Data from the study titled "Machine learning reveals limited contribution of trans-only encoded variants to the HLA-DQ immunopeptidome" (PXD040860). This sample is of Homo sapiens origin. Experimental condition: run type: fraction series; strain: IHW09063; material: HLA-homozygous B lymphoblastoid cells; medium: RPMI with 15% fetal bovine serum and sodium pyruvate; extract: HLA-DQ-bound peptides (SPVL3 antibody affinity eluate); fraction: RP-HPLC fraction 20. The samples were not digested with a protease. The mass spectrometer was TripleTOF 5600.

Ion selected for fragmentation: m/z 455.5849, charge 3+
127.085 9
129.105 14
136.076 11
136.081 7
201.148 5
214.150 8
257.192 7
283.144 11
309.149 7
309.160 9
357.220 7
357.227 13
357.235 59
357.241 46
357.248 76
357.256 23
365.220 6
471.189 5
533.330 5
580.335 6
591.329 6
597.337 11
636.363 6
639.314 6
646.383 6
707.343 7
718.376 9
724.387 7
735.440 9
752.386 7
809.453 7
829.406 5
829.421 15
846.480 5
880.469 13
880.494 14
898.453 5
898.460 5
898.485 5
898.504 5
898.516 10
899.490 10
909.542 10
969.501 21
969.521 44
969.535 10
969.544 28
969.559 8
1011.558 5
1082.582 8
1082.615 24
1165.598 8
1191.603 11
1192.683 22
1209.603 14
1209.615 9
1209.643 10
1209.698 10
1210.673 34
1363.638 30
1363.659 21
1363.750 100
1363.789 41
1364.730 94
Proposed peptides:
#1 GPQIAYVRDFKA - 99%
Modifications: none; Calculated monoisotopic mass: 1363.7248 Da; Error: +5.9 ppm; Explained intensity: 20%; Backbone bonds with an ion: 7 of 11; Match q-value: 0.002; Source protein: E3 ubiquitin-protein ligase Itchy homolog (ITCH, Q96J02); Protein's organism: Homo sapiens; Observed mass: 1363.733 Da; Order not fixed by the main ion series: G1-P2, R8-D9, F10-A12
Identified fragments: a2 at 127.09; imm. Y at 136.08; b3 at 283.14; y3 at 365.22; y10-17(2+) at 597.34; y5 at 636.36; y6-17 at 718.38; y6 at 735.44; y7-18 at 880.47; y7 at 898.49; y8 at 969.52; y9 at 1082.62; y10-18 at 1192.68; y10 at 1210.67